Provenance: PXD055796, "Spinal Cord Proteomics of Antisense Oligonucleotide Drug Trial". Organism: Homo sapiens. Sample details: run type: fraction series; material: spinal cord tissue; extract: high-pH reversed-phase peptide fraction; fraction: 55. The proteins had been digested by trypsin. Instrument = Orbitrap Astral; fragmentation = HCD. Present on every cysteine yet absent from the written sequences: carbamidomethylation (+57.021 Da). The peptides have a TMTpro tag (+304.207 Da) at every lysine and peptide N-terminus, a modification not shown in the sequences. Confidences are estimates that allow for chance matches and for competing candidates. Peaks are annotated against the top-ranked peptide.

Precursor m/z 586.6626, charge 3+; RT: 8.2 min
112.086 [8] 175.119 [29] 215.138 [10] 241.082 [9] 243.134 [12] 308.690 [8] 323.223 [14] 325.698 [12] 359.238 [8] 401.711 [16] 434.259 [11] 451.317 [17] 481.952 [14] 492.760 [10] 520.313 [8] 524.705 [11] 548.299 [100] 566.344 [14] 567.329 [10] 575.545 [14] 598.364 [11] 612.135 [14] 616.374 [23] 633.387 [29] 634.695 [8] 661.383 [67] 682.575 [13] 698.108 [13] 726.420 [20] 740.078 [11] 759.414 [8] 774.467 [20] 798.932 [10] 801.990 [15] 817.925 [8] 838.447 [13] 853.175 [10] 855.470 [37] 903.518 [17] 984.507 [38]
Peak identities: 548.30 is b2, 661.38 is b3, 984.51 is y9, 855.47 is y8, 175.12 is y1, 633.39 is a3, 774.47 is b4, 726.42 is y7, 903.52 is b5, 838.45 is y8-NH3, 243.13 is internal LE, 598.36 is y6, 434.26 is b1, 492.76 is y9^2+, 215.14 is internal LE-CO, 112.09 is imm R-NH3, 359.24 is y3, 520.31 is a2
Likeliest peptide: ENLLEEQGS[-18.0106]IALR (0.45) / ENLLEE[-18.0106]QGSIALR (0.35) / something unlisted (0.20)